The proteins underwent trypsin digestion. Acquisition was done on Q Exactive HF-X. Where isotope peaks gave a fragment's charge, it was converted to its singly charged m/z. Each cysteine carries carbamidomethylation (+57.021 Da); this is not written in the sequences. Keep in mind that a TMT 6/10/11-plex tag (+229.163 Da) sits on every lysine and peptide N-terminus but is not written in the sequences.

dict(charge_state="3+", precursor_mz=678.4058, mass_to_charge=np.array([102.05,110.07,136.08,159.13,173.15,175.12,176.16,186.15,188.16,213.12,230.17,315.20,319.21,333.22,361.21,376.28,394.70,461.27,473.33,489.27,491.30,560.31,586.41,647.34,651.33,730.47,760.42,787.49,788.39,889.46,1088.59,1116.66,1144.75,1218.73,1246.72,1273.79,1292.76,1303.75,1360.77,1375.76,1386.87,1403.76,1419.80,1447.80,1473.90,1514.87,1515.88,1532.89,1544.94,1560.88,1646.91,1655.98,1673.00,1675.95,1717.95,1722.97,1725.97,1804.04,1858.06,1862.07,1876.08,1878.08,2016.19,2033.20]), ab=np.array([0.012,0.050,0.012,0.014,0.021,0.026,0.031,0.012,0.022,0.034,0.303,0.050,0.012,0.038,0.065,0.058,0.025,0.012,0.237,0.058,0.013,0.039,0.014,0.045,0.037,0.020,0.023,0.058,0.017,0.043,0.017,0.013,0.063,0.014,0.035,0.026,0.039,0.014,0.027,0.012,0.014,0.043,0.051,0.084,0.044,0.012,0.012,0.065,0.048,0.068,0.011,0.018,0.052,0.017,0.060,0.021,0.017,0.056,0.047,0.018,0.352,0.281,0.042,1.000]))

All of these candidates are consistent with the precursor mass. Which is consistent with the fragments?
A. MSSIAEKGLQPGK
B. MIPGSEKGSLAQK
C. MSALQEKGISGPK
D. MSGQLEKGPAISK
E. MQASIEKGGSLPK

E
b and y ions matched to peaks: 3 for A, 3 for B, 13 for C, 3 for D and 22 for E.

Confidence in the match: almost certain
Labelled peaks:
- y1, 376.28
- y2, 473.33
- y3, 586.41
- y5, 730.47
- y6, 787.49
- y7, 1144.75
- y8, 1273.79
- y9, 1386.87
- y10, 1473.90
- y11, 1544.94
- y12, 1673.00
- b1, 361.21
- b2, 489.27
- b3, 560.31
- b4, 647.34
- b5, 760.42
- b6, 889.46
- b7, 1246.72
- b8, 1303.75
- b9, 1360.77
- b10, 1447.80
- b11, 1560.88
- y12-NH3, 1655.98
- a1, 333.22
- a2, 461.27
- a7, 1218.73
- a10, 1419.80
- a11, 1532.89
- prec, 2033.20
- imm E, 102.05
- cleaved tag, 230.17